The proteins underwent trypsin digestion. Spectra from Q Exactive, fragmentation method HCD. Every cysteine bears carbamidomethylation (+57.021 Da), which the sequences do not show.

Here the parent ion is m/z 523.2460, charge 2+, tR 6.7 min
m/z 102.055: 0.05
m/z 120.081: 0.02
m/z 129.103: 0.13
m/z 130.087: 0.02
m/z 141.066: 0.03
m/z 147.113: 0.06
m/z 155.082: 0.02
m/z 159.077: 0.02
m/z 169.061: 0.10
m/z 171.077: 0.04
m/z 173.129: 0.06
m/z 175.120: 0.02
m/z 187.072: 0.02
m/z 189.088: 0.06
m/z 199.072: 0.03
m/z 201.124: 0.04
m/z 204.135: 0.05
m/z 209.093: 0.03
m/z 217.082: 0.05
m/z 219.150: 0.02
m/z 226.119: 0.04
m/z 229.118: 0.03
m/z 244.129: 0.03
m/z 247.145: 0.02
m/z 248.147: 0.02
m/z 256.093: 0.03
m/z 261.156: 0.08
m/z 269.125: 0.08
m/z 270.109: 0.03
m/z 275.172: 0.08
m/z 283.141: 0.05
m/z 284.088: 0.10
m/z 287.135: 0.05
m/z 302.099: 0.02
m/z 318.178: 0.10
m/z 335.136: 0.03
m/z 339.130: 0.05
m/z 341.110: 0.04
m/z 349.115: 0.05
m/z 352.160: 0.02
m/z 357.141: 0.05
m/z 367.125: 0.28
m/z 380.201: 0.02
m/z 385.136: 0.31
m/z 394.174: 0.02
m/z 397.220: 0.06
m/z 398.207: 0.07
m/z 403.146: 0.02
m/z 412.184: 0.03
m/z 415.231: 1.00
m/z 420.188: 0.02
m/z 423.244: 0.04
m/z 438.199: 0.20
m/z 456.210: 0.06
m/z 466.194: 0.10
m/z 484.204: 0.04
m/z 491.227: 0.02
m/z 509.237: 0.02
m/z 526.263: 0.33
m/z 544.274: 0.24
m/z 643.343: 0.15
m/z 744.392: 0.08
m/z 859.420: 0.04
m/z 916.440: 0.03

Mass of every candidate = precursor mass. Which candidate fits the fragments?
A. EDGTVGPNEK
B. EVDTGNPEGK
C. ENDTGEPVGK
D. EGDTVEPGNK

Candidate D: EGDTVEPGNK.

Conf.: secure
Explained peaks: 102.055 -> a1+; 129.103 -> y1-H2O+; 130.087 -> y1-NH3+; 147.113 -> y1+; 155.082 -> internal PG; 159.077 -> a2+; 169.061 -> b2-H2O+; 173.129 -> internal TV-CO; 187.072 -> b2+; 189.088 -> internal DT-CO; 199.072 -> internal DT-H2O; 201.124 -> internal TV; 217.082 -> internal DT; 229.118 -> internal VE; 244.129 -> y2-NH3+; 261.156 -> y2+; 269.125 -> internal PGN; 284.088 -> b3-H2O+; 302.099 -> b3+; 318.178 -> y3+; 385.136 -> b4-H2O+; 397.220 -> y4-H2O+; 398.207 -> y4-NH3+; 403.146 -> b4+; 415.231 -> y4+; 484.204 -> b5-H2O+; 526.263 -> y5-H2O+; 544.274 -> y5+; 643.343 -> y6+; 744.392 -> y7+; 859.420 -> y8+; 916.440 -> y9+